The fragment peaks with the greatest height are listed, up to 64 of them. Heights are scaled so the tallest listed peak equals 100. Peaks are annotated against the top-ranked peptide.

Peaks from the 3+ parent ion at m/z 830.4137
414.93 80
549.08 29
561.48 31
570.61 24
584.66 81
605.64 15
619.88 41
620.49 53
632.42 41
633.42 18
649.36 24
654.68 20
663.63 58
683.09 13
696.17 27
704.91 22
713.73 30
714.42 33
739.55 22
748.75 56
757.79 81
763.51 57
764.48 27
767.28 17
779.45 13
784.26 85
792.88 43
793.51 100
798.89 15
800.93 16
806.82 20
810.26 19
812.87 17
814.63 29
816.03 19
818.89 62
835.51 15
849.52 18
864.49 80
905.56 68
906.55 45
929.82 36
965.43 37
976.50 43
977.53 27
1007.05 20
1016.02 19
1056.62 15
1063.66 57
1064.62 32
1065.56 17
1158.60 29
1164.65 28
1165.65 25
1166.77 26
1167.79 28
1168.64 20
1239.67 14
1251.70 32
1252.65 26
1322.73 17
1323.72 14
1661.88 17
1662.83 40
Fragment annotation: 561.48 y5; 632.42 y6 +A; 763.51 y7 +M; 905.56 y9 +AA; 976.50 y10 +A; 1063.66 y11 +S; 1164.65 y12 +T; 1251.70 y13 +S; 1322.73 y14 +A; 1661.88 y19; 414.93 b5^2; 549.08 b9^2; 1167.79 b10 +A; 619.88 b11^2 +A; 663.63 b12^2 +S; 757.79 b14^2 +TS; 792.88 b15^2 +A; 929.82 b18^2 +AAM; 965.43 b19^2 +A; 654.68 b12-H2O^2; 584.66 b10^2 or b3; 633.42 y6 iso1; 764.48 y7 iso1; 906.55 y9 iso1; 977.53 y10 iso1; 1064.62 y11 iso1; 1165.65 y12 iso1; 1168.64 b10 iso1; 1252.65 y13 iso1; 1323.72 y14 iso1
Best candidate: (+229.16)-TRPEDGGPGAASTSAAAMATVGER [0.99]
Mods: a TMT 6/10/11-plex tag on the N-terminus
Formula: C98[13C]4H170N31[15N]O38S
Calculated mass: 2488.2179 Da
Error: +0.5 ppm
Matched intensity: 53%
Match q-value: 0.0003
From protein: Ataxin-7 (ATXN7, O15265)
Position in protein: 58-81
Order taken from the database: T1-D5, G6-G9, T20-R24

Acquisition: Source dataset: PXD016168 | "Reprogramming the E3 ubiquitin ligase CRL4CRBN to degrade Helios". Material from Homo sapiens was analysed. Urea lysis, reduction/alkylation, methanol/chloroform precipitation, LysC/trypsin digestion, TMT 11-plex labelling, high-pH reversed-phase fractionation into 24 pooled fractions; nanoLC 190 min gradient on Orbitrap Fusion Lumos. Conditions of this sample: run type: fraction series; strain: Jurkat; material: cells; health: T-cell acute lymphoblastic leukemia cell line; time: 4 hours; tmt channels: vehicle (DMSO) x3, ALV1 1 µM, ALV2 1 µM; fraction: 13. Proteins were subjected to digestion with trypsin. The peptide ions were fragmented by CID; the mass spectrometer was Orbitrap Fusion Lumos. Fragment masses are of low resolution, good to about 0.5 m/z.